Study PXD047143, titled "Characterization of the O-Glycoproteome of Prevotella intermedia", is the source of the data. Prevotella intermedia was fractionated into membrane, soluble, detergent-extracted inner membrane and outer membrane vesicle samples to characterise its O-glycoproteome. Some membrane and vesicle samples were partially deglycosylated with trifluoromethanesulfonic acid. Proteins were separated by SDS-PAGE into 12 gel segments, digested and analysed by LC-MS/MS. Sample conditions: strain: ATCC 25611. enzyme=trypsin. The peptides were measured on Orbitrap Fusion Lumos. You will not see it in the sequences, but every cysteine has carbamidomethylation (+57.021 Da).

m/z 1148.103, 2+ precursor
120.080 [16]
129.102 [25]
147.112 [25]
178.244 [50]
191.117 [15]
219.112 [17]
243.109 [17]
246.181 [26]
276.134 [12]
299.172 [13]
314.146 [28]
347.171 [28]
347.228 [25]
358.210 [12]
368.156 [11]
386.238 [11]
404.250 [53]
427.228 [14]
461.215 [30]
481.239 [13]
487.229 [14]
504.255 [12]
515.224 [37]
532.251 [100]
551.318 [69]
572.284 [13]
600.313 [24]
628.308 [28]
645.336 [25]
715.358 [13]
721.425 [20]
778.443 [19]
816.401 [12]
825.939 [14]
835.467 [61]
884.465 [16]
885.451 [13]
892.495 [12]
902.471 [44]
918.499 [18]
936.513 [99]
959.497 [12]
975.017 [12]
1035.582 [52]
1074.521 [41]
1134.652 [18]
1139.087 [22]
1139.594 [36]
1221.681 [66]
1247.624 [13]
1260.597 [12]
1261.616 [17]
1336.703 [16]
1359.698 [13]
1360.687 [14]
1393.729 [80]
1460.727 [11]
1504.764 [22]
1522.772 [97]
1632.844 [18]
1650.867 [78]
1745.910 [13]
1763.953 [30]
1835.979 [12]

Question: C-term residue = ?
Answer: K, that is, lysine.

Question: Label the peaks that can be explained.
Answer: 532.251 is b5, 936.513 is y10, 1522.772 is y16, 1393.729 is y15, 1650.867 is y17, 551.318 is y5, 1221.681 is y13, 835.467 is y9, 404.250 is y4, 1035.582 is y11, 902.471 is b8, 1074.521 is b10, 515.224 is b5-NH3, 1139.594 is parent-NH3^2+, 461.215 is b4, 1763.953 is y18, 314.146 is internal-QNA, 628.308 is b6-NH3, 347.171 is b3, 246.181 is y2, 347.228 is y3, 645.336 is b6, 129.102 is y1-H2O, 147.112 is y1, 1139.087 is parent-H2O^2+, 1504.764 is y16-H2O, 721.425 is y7, 778.443 is y8, 918.499 is y10-H2O, 1134.652 is y12, 1632.844 is y17-H2O, 243.109 is internal-QN, 219.112 is b2, 884.465 is b8-H2O, 1336.703 is y14, 120.080 is imm(F), 191.117 is a2, 427.228 is internal-QNAL, 825.939 is y17^2+, 885.451 is b8-NH3, 1359.698 is b13, 299.172 is internal-NAL, 816.401 is b17^2+, 504.255 is a5, 975.017 is y20^2+, 276.134 is internal-FQ, 959.497 is b9, 386.238 is y4-H2O, 1460.727 is b14

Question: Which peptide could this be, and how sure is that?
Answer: AFQNALKEGDSVVTGGGIFGTVK, probability 0.99

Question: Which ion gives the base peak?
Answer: The ion b5 accounts for m/z 532.251: the first 5 residues (AFQNA), charge 1+.

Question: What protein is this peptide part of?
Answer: Sec translocon accessory complex subunit YajC (yajC, A0A1P8JK14), residues 49 to 71.